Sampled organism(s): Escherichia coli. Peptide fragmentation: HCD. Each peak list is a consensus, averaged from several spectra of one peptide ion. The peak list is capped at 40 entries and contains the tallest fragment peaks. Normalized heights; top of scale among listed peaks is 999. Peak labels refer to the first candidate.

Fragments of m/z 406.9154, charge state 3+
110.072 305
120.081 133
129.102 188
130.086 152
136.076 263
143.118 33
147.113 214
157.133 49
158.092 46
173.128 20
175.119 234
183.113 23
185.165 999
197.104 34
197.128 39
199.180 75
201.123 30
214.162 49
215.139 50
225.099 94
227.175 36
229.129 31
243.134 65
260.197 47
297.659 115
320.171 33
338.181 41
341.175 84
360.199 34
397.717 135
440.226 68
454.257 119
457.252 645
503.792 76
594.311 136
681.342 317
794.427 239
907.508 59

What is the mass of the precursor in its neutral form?
The value is 1217.724 Da, the product of (m/z − 1.00728) and 3.

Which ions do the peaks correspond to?
* 175.119 = y1
* 360.199 = y3
* 457.252 = y4
* 229.129 = y4²⁺
* 594.311 = y5
* 297.659 = y5²⁺
* 681.342 = y6
* 341.175 = y6²⁺
* 794.427 = y7
* 397.717 = y7²⁺
* 907.508 = y8
* 454.257 = y8²⁺
* 503.792 = y9²⁺
* 158.092 = y1-NH3
* 440.226 = y4-NH3
* 185.165 = a2
* 173.128 = internal-LS-CO
* 183.113 = internal-LS-H2O
* 197.104 = internal-SH-CO
* 199.180 = internal-LL-CO
* 201.123 = internal-LS
* 225.099 = internal-SH
* 227.175 = internal-LL
* 320.171 = internal-LSH-H2O
* 338.181 = internal-LSH
* 110.072 = H immonium

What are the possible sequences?
VIVLLSHPANR 0.99